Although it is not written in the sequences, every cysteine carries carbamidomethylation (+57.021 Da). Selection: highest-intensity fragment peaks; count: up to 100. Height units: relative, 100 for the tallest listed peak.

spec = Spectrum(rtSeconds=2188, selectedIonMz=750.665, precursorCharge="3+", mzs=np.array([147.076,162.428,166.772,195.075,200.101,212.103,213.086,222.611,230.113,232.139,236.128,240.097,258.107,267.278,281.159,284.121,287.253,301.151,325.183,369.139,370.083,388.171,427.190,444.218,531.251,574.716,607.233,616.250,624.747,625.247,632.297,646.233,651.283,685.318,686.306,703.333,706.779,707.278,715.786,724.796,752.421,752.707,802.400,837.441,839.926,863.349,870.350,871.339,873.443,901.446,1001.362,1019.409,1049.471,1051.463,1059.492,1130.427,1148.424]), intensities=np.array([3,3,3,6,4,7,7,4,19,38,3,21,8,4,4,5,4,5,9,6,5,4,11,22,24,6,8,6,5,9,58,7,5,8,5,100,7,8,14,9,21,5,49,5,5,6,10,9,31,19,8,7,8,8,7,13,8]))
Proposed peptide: EQEEKEDMETQAVATSPDGR
Match confidence: high
Mods: none
Bond coverage: 11 of 19
Organism: Homo sapiens
Residues whose order the peaks leave open: E1-Q2, E3-M8, P17-D18, G19-R20
Ions assigned: 232.139 = y2 | 444.218 = y4 | 222.611 = y4++ | 531.251 = y5 | 632.297 = y6 | 703.333 = y7 | 802.400 = y8 | 873.443 = y9 | 258.107 = b2 | 1019.409 = b8 | 1148.424 = b9 | 574.716 = b9++ | 625.247 = b10++ | 724.796 = b12++ | 427.190 = y4-NH3 | 685.318 = y7-H2O | 686.306 = y7-NH3 | 240.097 = b2-H2O | 369.139 = b3-H2O | 870.350 = b7-H2O | 871.339 = b7-NH3 | 1130.427 = b9-H2O | 616.250 = b10-H2O++ | 715.786 = b12-H2O++ | 230.113 = a2 | 200.101 = int QA | 213.086 = int PD | 301.151 = int TQA

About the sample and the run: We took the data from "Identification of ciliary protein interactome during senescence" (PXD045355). Material from Homo sapiens was analysed. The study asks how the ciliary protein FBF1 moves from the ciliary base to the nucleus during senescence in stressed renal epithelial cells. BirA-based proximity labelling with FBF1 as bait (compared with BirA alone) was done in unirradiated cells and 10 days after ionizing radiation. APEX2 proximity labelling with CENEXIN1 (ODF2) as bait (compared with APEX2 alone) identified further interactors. Experimental condition: strain: RPTEC/TERT1; material: renal proximal tubular epithelial cells; genotype: APEX2 only; extract: streptavidin enrichment of biotinylated proteins. Proteins were subjected to digestion with trypsin. Acquisition instrument: Q Exactive.